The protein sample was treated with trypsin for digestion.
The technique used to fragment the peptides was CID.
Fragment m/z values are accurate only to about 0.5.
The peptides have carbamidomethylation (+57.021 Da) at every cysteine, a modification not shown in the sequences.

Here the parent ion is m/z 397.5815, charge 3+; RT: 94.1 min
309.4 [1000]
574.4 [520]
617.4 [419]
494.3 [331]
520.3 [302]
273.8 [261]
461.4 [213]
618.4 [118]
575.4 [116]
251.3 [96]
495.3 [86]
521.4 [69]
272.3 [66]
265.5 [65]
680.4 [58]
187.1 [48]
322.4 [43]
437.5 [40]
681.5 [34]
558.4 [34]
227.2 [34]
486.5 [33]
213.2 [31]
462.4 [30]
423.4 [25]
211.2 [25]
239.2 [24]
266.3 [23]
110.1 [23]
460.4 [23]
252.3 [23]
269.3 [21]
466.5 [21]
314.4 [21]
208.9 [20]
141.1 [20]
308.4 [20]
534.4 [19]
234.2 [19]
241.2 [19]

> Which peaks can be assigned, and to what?
423.4: y(3) | 520.3: y(4) | 617.4: y(5) | 309.4: y(5)^2 | 251.3: b(2) | 461.4: b(4) | 574.4: b(5) | 466.5: b(8)^2 | 110.1: Imm-H | 462.4: b(4) iso1 | 521.4: y(4) iso1 | 575.4: b(5) iso1 | 618.4: y(5) iso1

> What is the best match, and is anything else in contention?
* LHPLLPPYIK (99%)

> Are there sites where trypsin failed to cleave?
Count: 0.